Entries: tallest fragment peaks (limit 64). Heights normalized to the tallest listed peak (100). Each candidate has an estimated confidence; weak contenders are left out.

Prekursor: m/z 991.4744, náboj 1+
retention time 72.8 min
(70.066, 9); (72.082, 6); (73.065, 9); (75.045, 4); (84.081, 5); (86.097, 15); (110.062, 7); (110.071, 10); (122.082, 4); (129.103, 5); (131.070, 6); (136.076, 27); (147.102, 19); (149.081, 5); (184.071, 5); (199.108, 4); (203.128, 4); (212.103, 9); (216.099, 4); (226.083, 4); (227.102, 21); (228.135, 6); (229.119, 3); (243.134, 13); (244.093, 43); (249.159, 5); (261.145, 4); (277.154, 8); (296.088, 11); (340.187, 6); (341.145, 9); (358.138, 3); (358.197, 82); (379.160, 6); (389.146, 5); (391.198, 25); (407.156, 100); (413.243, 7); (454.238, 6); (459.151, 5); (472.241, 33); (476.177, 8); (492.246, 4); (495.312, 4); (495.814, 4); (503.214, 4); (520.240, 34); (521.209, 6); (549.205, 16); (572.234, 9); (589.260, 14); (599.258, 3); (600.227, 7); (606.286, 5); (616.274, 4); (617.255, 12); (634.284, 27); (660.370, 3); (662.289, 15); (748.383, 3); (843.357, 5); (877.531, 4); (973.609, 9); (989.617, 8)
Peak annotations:
- 70.066: Imm-P
- 86.097: Imm-L/I
- 136.076: Imm-Y
- 199.108: PE-CO internal
- 212.103: NP internal
- 216.099: a(2)
- 227.102: PE internal
- 228.135: LN internal
- 243.134: y(2)-H2O
- 244.093: b(2)
- 249.159: YL-CO internal
- 261.145: y(2)
- 277.154: YL internal
- 340.187: y(3)-H2O
- 341.145: NPE internal
- 358.197: y(3)
- 379.160: a(3)
- 391.198: YLN internal
- 407.156: b(3)
- 472.241: y(4)
- 492.246: a(4)
- 503.214: b(4)-NH3
- 520.240: b(4)
- 606.286: a(5)
- 616.274: b(5)-H2O
- 617.255: b(5)-NH3
- 634.284: b(5)
- 748.383: y(6)
- 843.357: b(7)-NH3
Ranking:
1) NEYLNPEL	0.99
Modified residues: none | Molecular formula: C44H66N10O16 | Error: +1.3 ppm | Matched intensity: 68% | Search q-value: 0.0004 | Observed mass: 990.467 Da

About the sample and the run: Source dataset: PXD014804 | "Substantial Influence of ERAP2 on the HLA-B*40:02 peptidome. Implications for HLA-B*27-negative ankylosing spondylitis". In terms of species, the sample is from Homo sapiens. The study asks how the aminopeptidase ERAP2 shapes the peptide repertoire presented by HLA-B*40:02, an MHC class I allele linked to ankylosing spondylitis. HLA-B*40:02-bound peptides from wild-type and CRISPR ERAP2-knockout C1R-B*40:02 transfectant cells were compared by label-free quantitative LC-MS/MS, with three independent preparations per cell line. Experimental condition: strain: HMy2.C1R transfected with HLA-B*40:02; material: B lymphoblastoid cells; extract: HLA class I-bound peptides (W6/32 immunoaffinity, acid elution). Measurement was carried out with no protease digestion. Acquisition details: instrument Q Exactive, fragmentation HCD.